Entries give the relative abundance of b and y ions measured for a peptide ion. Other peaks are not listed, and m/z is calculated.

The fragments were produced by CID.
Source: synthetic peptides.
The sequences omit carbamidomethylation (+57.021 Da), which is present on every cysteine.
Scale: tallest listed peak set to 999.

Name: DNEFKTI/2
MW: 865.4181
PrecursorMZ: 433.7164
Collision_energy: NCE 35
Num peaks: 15
132.102 170 y1
230.077 569 b2
233.150 440 y2
254.660 10 y4^2+
317.645 30 b5^2+
319.181 80 y5^2+
359.120 669 b3
361.245 420 y3
368.169 220 b6^2+
376.203 150 y6^2+
506.188 320 b4
508.313 999 y4
634.283 180 b5
637.356 859 y5
735.331 500 b6

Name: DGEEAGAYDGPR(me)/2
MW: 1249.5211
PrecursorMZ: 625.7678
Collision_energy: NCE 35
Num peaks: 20
189.135 20 y1
286.187 40 y2
302.098 110 b3
343.209 460 y3
431.141 150 b4
458.236 210 y4
475.222 20 y9^2+
502.178 360 b5
539.744 30 y10^2+
559.199 90 b6
568.254 20 y11^2+
621.299 60 y5
630.237 10 b7
692.336 170 y6
749.358 999 y7
793.300 140 b8
820.395 420 y8
908.327 160 b9
949.437 190 y9
965.348 30 b10

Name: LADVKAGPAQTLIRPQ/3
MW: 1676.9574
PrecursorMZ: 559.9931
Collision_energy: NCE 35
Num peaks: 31
185.128 83 b2
244.129 83 y2
300.155 55 b3
364.227 42 y6^2+
399.224 97 b4
400.230 153 y3
412.237 28 b9^2+
428.256 55 y7^2+
463.775 28 y8^2+
476.267 236 b10^2+
512.301 83 y9^2+
513.314 999 y4
527.319 416 b5
540.812 250 y10^2+
576.330 28 y11^2+
583.332 763 b12^2+
598.356 55 b6
626.398 250 y5
640.378 250 y12^2+
655.377 69 b7
689.912 55 y13^2+
717.925 250 b14^2+
727.446 333 y6
747.425 736 y14^2+
752.430 42 b8
766.451 222 b15^2+
782.944 97 y15^2+
823.467 111 b9
855.505 14 y7
951.526 42 b10
1052.573 14 b11

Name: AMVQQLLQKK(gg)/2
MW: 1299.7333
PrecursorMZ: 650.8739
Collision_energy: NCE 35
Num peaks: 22
203.085 120 b2
261.156 490 y1
302.153 120 b3
372.242 80 y5^2+
389.251 759 y2
430.212 130 b4
436.272 30 y6^2+
500.301 639 y7^2+
517.309 529 y3
520.800 80 b9^2+
549.835 669 y8^2+
558.270 310 b5
615.355 210 y9^2+
630.393 999 y4
671.354 420 b6
743.477 599 y5
784.439 549 b7
871.536 430 y6
912.497 460 b8
999.595 260 y7
1040.592 370 b9
1098.663 80 y8

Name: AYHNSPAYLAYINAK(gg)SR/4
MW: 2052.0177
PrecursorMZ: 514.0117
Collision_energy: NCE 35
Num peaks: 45
175.119 10 y1
186.587 10 b3^2+
235.108 100 b2
252.648 10 y3^2+
262.151 130 y2
288.167 40 y4^2+
322.510 10 y7^3+
335.651 90 b6^2+
345.188 90 y5^2+
346.189 30 y8^3+
371.169 290 b7^2+
372.167 40 b3
383.884 370 y9^3+
401.730 250 y6^2+
438.238 999 y10^3+
452.701 639 b8^2+
461.917 60 y11^3+
483.262 839 y7^2+
486.210 80 b4
494.268 170 y12^3+
504.289 190 y3
518.780 120 y8^2+
523.279 10 y13^3+
544.762 370 b10^2+
573.242 70 b5
575.326 969 y4
597.965 20 b15^3+
606.980 30 y15^3+
626.293 170 b11^2+
626.976 40 b16^3+
656.854 999 y10^2+
661.334 10 y16^3+
670.294 40 b6
682.835 30 b12^2+
689.369 330 y5
692.373 130 y11^2+
739.857 20 b13^2+
740.899 20 y12^2+
741.331 360 b7
775.375 50 b14^2+
784.415 30 y13^2+
802.453 110 y6
904.395 190 b8
965.516 20 y7
1017.479 10 b9

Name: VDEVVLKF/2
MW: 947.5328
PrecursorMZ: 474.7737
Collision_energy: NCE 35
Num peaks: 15
166.086 549 y1
215.103 240 b2
253.670 10 y4^2+
294.181 130 y2
344.145 20 b3
367.726 80 y6^2+
392.234 490 b7^2+
407.265 130 y3
425.239 50 y7^2+
443.214 50 b4
542.282 130 b5
655.366 440 b6
734.445 509 y6
783.461 999 b7
849.472 120 y7

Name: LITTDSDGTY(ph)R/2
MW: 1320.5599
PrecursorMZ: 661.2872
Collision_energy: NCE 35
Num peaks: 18
227.175 120 b2
328.223 80 b3
418.149 60 y2
429.271 20 b4
519.196 30 y3
544.298 150 b5
548.203 669 y9^2+
576.218 190 y4
604.745 90 y10^2+
631.330 50 b6
691.245 120 y5
746.357 80 b7
778.277 300 y6
893.304 280 y7
904.426 20 b9
994.351 320 y8
1095.399 999 y9
1147.455 20 b10

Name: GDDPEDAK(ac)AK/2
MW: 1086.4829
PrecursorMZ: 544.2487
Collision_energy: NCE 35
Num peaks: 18
173.056 30 b2
218.150 80 y2
288.083 160 b3
385.135 30 b4
388.255 120 y3
400.711 999 y7^2+
458.225 679 y8^2+
459.293 130 y4
514.178 50 b5
515.738 10 y9^2+
574.320 130 y5
629.205 60 b6
700.242 60 b7
703.362 110 y6
800.415 450 y7
870.348 80 b8
915.442 70 y8
941.385 70 b9

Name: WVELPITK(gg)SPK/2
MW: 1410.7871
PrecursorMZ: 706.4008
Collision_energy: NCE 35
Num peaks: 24
244.166 20 y2
286.155 160 b2
331.198 50 y3
415.198 270 b3
442.764 110 y7^2+
499.306 20 y8^2+
528.282 190 b4
541.306 10 b8^2+
563.827 70 y9^2+
573.336 40 y4
584.822 20 b9^2+
613.361 50 y10^2+
625.334 40 b5
633.348 20 b10^2+
674.383 110 y5
738.419 30 b6
787.467 30 y6
839.466 20 b7
884.520 999 y7
997.604 230 y8
1081.604 40 b8
1126.647 300 y9
1168.636 20 b9
1265.689 10 b10